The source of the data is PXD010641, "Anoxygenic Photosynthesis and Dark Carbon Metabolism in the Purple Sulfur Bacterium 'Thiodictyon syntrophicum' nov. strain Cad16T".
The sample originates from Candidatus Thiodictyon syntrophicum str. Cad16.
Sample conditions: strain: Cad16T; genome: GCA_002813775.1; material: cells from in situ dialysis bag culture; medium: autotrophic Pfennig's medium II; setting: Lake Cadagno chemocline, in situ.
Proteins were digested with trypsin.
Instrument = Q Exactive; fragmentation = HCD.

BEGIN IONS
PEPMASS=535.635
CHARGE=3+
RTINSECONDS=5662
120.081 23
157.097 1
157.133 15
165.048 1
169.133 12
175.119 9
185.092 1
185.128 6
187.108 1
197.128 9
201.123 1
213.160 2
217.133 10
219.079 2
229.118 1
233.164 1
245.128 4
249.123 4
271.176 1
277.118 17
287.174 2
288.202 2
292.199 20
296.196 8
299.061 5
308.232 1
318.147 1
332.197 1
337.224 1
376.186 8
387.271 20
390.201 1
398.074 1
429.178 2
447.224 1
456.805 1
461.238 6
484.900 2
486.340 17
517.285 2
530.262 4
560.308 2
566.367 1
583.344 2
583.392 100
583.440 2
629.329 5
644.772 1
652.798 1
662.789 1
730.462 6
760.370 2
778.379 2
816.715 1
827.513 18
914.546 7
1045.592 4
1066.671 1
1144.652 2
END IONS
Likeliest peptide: ALFEVMSPFPVVIR, 0.99
Formula: C77H121N17O18S | Matched intensity: 89% | Bond coverage: 12 of 13 | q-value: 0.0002 | Observed mass: 1603.883 Da | Residues whose order the peaks leave open: A1-L2
Interpreted peaks: 120.08 [Imm-F] | 157.10 [int(SP-CO)] | 157.13 [a2+] | 169.13 [int(PV-CO)] | 175.12 [y1+] | 185.09 [int(SP)] | 185.13 [b2+] | 197.13 [int(PV)] | 201.12 [int(EV-CO)] | 213.16 [int(VI)] | 217.13 [int(PF-CO)] | 219.08 [int(MS)] | 229.12 [int(EV)] | 245.13 [int(PF)] | 249.12 [int(FE-CO)] | 271.18 [y2-NH3+] | 277.12 [int(FE)] | 288.20 [y2+] | 292.20 [y5++] | 296.20 [int(PVV)] | 318.15 [int(VMS)] | 332.20 [b3+] | 376.19 [int(FEV)] | 387.27 [y3+] | 390.20 [int(LFE)] | 461.24 [b4+] | 486.34 [y4+] | 560.31 [b5+] | 566.37 [y5-NH3+] | 583.39 [y5+] | 730.46 [y6+] | 760.37 [b7-H2O+] | 778.38 [b7+] | 827.51 [y7+] | 914.55 [y8+] | 1045.59 [y9+] | 1144.65 [y10+]